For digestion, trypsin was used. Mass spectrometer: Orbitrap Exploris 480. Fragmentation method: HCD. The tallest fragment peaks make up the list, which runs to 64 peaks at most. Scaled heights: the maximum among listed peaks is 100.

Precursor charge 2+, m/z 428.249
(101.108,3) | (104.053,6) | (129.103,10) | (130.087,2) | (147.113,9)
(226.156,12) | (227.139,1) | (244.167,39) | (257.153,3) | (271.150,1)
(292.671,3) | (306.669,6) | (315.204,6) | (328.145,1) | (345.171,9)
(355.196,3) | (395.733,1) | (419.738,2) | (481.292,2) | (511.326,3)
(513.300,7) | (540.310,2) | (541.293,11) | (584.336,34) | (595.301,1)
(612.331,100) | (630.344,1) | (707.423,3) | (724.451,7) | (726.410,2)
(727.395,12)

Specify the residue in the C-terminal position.
It is lysine (K).

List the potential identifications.
MGRPVAPK
P(correct): 99%

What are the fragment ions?
147.113 -> y(1), 244.167 -> y(2), 315.204 -> y(3), 511.326 -> y(5), 724.451 -> y(7), 345.171 -> b(3), 541.293 -> b(5), 271.150 -> b(5)++, 612.331 -> b(6), 306.669 -> b(6)++, 355.196 -> b(7)++, 129.103 -> y(1)-H2O, 130.087 -> y(1)-NH3, 226.156 -> y(2)-H2O, 227.139 -> y(2)-NH3, 707.423 -> y(7)-NH3, 328.145 -> b(3)-NH3, 595.301 -> b(6)-NH3, 513.300 -> a(5), 584.336 -> a(6), 419.738 -> precursor-NH3++, 101.108 -> immonium K, 104.053 -> immonium M